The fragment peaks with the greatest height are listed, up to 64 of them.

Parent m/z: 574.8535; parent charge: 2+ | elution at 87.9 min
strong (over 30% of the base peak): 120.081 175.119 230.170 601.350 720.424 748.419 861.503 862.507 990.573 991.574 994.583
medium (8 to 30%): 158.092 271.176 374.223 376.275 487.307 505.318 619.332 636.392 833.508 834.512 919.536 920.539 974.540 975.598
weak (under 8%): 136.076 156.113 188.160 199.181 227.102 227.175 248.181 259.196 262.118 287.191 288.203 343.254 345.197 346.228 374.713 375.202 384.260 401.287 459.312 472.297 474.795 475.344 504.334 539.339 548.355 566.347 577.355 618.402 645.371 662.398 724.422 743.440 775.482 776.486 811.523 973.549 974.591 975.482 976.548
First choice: [TMT6plex]-GSLNFLLR (99%)
Chemical formula: C50[13C]4H90N13[15N]O13
Theoretical neutral mass: 1147.6916 Da
Mass error: +0.7 ppm
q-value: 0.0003
Taxon: Drosophila melanogaster
Stretches of unproven order: none
Fragment annotation: 120.081 immonium F, 158.092 y1-NH3, 175.119 y1, 199.181 internal-LL-CO, 227.175 internal-LL, 230.170 tag ion, 259.196 a1, 262.118 internal-NF, 271.176 y2-NH3, 287.191 b1, 288.203 y2, 346.228 a2, 374.223 b2, 375.202 internal-LNF, 384.260 y3-NH3, 401.287 y3, 459.312 a3, 487.307 b3, 548.355 y4, 601.350 b4, 645.371 y5-NH3, 662.398 y5, 720.424 a5, 748.419 b5, 775.482 y6, 833.508 a6, 834.512 a6 isotope, 861.503 b6, 862.507 y7, 974.591 b7

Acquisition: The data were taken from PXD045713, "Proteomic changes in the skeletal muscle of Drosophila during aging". Sample from Drosophila melanogaster. Sample conditions: run type: fraction series; strain: w1118; material: thorax (skeletal muscle), male; mixed conditions: age 1 week and 8 weeks; fraction: 13. The peptides result from digestion with trypsin. Fragmentation: HCD; instrument: Orbitrap Fusion.